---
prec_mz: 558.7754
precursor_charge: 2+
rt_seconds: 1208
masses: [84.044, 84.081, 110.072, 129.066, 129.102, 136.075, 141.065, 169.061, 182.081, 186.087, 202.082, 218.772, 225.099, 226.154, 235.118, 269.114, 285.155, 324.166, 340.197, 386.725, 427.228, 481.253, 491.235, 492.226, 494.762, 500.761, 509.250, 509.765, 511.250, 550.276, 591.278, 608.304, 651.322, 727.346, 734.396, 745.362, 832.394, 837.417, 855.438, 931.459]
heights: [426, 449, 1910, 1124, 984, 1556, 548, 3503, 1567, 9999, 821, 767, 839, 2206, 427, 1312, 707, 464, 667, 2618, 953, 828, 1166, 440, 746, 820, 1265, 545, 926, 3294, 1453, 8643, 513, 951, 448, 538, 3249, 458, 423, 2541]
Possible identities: {"GQVSHPKNSY": "confident"}
PTMs: none
Formula: C48H73N15O16
Calculated monoisotopic mass: 1115.5360 Da
Precursor error: +0.2 ppm
Explained intensity: 80%
Bonds covered: 8 of 9
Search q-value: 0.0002
Order not shown by the fragments: G1-Q2
Marked peaks: imm Q-NH3 at 84.04, imm K-NH3 at 84.08, imm H at 110.07, imm Y at 136.08, b2-NH3 at 169.06, y1 at 182.08, b2 at 186.09, internal-NS at 202.08, internal-SH at 225.10, internal-PK at 226.15, internal-HP at 235.12, y2 at 269.11, b3 at 285.16, internal-VSH at 324.17, internal-PKN at 340.20, internal-PKNS at 427.23, a5 at 481.25, b5-H2O at 491.24, b5-NH3 at 492.23, b5 at 509.25, y4 at 511.25, y5-NH3 at 591.28, y5 at 608.30, y6-H2O at 727.35, b7 at 734.40, y6 at 745.36, y7 at 832.39, y8 at 931.46

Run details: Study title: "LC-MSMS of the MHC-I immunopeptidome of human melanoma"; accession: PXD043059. The sample was sourced from Homo sapiens. Recorded for this sample: extract: MHC class I immunoprecipitated peptides. These are peptides measured without any protease digest. Tandem mass spectra were obtained on orbitrap.